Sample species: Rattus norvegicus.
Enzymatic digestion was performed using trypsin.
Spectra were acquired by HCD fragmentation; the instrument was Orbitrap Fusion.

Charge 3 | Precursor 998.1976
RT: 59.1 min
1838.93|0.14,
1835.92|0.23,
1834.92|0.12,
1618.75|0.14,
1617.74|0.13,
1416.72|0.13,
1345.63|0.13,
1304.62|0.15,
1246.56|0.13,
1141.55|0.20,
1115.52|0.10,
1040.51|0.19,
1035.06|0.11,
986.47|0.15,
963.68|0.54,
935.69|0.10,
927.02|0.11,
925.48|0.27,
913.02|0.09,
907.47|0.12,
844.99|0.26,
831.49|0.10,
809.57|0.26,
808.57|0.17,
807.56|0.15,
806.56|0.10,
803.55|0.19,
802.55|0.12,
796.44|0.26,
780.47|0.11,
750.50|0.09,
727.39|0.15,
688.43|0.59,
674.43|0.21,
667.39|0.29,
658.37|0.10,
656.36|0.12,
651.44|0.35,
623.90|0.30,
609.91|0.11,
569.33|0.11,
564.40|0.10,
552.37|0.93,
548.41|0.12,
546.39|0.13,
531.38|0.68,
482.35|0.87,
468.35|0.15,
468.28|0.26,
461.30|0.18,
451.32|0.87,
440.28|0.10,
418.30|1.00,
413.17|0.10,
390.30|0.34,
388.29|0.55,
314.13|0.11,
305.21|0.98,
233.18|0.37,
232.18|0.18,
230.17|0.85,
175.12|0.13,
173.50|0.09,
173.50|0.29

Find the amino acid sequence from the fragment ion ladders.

Neutral mass 2991.571 Da (precursor m/z 998.1976, 3+).

Start at 19.018 (water plus a proton) and follow the y series from the C-terminus:
y1 451.32: +432.30 = K(+304.21)
y2 552.37: +101.05 = T
y3 667.39: +115.02 = D
y4 796.44: +129.05 = E
y5 925.48: +129.04 = E
y6 1040.51: +115.03 = D
y7 1141.55: +101.04 = T
y8 1304.62: +163.07 = Y
y ion 1617.74: +313.12 = an unread stretch
From the final y ion to the whole peptide (MH+): 1374.84 = an unread stretch

Starting from a proton (1.007), the b series reads from the N-terminus:
b1 418.30: +417.29 = L/I with the terminal +304.21
b2 531.38: +113.08 = L/I
b3 963.68: +432.30 = K(+304.21)

Given the precursor mass, the b ion at 963.68 and the y ion at 1617.74 break bonds that are 412.17 apart: an unread stretch

Partial sequence: (+304.21)-LLK(+304.21)<412.17><313.12>YTDEEDTK(+304.21). I and L are not distinguished.

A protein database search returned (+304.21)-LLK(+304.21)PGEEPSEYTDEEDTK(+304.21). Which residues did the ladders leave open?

412.17 Da is PGEE, whose residues add up to 412.159.
313.12 Da is PSE, whose residues add up to 313.127.
Whole peptide: calculated 2991.575 Da, measured 2991.571.

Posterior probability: 0.99
Assigned peaks:
mz,ion
451.32,y1 +K(+304.21)
552.37,y2 +T
667.39,y3 +D
796.44,y4 +E
925.48,y5 +E
1040.51,y6 +D
1141.55,y7 +T
1304.62,y8 +Y
1617.74,y11 +PSE
418.30,b1 +(+304.21)-L
531.38,b2 +L
963.68,b3 +K(+304.21)
482.35,b3^2
623.90,b6^2 +PGE
688.43,b7^2 +E
780.47,b9^2 +PS
844.99,b10^2 +E
907.47,y5-18
390.30,a1
935.69,a3
314.13,int(EPS)
413.17,int(PGEE)
546.39,int(LK(+304.21))
305.21,whole tag
1618.75,y11+i